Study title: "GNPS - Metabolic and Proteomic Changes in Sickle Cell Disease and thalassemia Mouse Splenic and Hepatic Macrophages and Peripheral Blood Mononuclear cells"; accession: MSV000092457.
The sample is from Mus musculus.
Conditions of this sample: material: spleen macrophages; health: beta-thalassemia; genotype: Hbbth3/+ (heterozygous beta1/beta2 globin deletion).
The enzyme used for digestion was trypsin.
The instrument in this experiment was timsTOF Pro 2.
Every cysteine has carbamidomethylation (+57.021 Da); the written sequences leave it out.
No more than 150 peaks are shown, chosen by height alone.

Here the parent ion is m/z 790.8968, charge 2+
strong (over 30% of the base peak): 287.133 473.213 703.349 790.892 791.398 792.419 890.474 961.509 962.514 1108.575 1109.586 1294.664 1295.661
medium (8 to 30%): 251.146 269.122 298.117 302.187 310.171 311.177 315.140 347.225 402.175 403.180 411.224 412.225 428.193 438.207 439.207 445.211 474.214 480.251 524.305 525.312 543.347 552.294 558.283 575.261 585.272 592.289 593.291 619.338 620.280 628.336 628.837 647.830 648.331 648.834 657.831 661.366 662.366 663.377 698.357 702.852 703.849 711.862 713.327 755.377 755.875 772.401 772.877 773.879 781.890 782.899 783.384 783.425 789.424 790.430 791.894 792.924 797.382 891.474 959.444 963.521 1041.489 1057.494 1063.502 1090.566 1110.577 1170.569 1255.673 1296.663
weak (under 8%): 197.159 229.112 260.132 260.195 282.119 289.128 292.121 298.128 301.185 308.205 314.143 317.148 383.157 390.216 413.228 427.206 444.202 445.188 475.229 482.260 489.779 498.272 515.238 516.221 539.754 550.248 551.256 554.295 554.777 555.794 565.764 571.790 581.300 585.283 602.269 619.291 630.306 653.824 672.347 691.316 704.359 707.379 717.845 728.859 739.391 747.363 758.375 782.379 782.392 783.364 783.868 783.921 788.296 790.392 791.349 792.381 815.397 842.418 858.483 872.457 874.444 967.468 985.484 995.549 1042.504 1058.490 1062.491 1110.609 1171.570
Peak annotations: 269.122 b3-H2O, 287.133 b3, 310.171 y2, 402.175 SQW internal, 411.224 y3, 438.207 ATQH internal, 473.213 b4, 474.214 b4 M+1, 524.305 y4, 592.289 a5, 593.291 a5 M+1, 602.269 b5-H2O, 620.280 b5, 647.830 y10²⁺, 648.331 y10²⁺ M+1, 648.834 y10²⁺ M+2, 661.366 y5, 662.366 y5 M+1, 691.316 b6, 702.852 y11-H2O²⁺, 703.349 y11-NH3²⁺, 703.849 y11-NH3²⁺ M+1, 711.862 y11²⁺, 717.845 b12²⁺, 755.377 y12²⁺, 755.875 y12²⁺ M+1, 772.401 y6-NH3, 781.890 p-H2O²⁺, 782.379 p-NH3²⁺, 782.392 p-H2O²⁺ M+1, 782.899 p-H2O²⁺ M+2, 790.892 p²⁺, 791.398 p²⁺ M+1, 791.894 p²⁺ M+2, 872.457 y7-H2O, 890.474 y7, 891.474 y7 M+1, 961.509 y8, 962.514 y8 M+1, 963.521 y8 M+2, 1057.494 b9, 1058.490 b9 M+1, 1090.566 y9-H2O, 1108.575 y9, 1109.586 y9 M+1, 1170.569 b10, 1171.570 b10 M+1, 1294.664 y10, 1295.661 y10 M+1, 1296.663 y10 M+2
Peptide candidates:
1. ASQWFATQHITYK, 99%
Molecular formula: C74H105N19O20; Mass error: +0.5 ppm; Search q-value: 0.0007; Measured neutral mass: 1579.779 Da; Cleavage: one end was not made by the enzyme